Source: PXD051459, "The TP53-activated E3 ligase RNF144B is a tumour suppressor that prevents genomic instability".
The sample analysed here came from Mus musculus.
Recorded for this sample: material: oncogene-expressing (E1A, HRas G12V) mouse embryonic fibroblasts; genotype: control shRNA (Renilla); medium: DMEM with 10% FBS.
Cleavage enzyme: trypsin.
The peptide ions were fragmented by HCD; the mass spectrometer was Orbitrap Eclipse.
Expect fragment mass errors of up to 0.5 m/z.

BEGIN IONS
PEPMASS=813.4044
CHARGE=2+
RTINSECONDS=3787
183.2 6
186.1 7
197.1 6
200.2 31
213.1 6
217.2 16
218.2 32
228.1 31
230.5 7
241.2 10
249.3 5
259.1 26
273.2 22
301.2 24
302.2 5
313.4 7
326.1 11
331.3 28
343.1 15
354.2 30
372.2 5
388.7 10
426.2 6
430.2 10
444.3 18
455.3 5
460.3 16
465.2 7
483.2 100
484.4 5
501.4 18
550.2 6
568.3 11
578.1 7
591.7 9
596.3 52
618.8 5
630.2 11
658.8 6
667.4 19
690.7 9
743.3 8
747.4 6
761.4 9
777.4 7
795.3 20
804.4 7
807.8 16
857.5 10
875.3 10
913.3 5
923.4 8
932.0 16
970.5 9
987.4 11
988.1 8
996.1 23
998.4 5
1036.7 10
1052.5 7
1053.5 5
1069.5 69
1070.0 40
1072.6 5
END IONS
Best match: NLDTPDINIEGPEAK
ID confidence: 99%
PTMs: none
Chemical formula: C69H112N18O27
Calculated monoisotopic mass: 1624.7944 Da
Share of listed intensity explained: 31%
Bonds covered: 8 of 14
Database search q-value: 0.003
Protein: AHNAK nucleoprotein (Ahnak, E9Q616)
Position in protein: 4947-4961
Neutral mass: 1624.794 Da
Termini: one end was not made by the enzyme
Residues the ladder does not order: N1-L2, T4-D6, G11-E13, A14-K15
Fragment ions:
- 200.2: a2
- 218.2: y2
- 228.1: b2
- 326.1: b3-NH3
- 343.1: b3
- 372.2: y7²⁺
- 444.3: y4 or b4
- 483.2: y5-H2O
- 501.4: y5
- 630.2: y6
- 743.3: y7
- 804.4: precursor-H2O²⁺
- 857.5: y8
- 970.5: y9